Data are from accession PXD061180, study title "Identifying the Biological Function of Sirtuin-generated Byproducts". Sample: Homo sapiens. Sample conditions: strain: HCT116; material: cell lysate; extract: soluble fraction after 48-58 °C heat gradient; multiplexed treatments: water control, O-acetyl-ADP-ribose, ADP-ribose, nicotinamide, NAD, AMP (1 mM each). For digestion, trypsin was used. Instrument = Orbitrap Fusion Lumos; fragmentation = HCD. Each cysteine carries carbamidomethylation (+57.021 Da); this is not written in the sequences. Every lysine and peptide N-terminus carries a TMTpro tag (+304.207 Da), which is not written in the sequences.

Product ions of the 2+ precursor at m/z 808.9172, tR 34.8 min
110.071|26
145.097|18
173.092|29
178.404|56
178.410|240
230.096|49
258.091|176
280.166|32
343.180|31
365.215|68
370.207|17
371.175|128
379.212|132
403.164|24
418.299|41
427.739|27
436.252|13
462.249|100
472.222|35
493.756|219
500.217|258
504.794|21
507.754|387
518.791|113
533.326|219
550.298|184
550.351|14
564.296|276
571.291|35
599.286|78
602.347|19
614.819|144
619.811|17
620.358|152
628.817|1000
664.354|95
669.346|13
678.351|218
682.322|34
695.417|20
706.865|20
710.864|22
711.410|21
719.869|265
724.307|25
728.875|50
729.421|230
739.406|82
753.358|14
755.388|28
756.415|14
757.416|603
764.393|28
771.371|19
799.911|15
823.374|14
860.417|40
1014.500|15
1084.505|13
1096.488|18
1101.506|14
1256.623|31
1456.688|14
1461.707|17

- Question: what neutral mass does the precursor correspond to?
  1615.820 Da; that is (m/z − 1.00728) times 2.

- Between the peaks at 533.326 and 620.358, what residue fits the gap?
  The step is 87.032; serine (S) has residue mass 87.032 and matches it.

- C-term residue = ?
  A, that is, alanine.

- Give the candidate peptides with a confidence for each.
  - LDSHPCLEVTAA 0.99

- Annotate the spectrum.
  y8 (860.417); y10 +SH (1084.505); b1 +L (418.299); b2 +D (533.326); b3 +S (620.358); b4 +H (757.416); b6 +PC (1014.500); b6^2 (507.754); b7^2 +L (564.296); b8 +E (1256.623); b8^2 (628.817); b9^2 +V (678.351); b10^2 +T (728.875); b11^2 +A (764.393); b3-H2O (602.347); b4-H2O (739.406); b8-H2O^2 (619.811); b9-H2O^2 (669.346); b10-H2O^2 (719.869); b11-H2O^2 (755.388); a4 (729.421); prec-H2O^2 (799.911); int. TA-CO (145.097); int. TA (173.092); int. PC-CO (230.096); int. PC (258.091); int. PCL (371.175); int. CLE (403.164); int. PCLE (500.217); int. PCLEV (599.286); H immonium (110.071)

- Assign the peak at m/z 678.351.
  m/z 678.351 is identified as b9^2, representing the first 9 residues (LDSHPCLEV), charge 2+.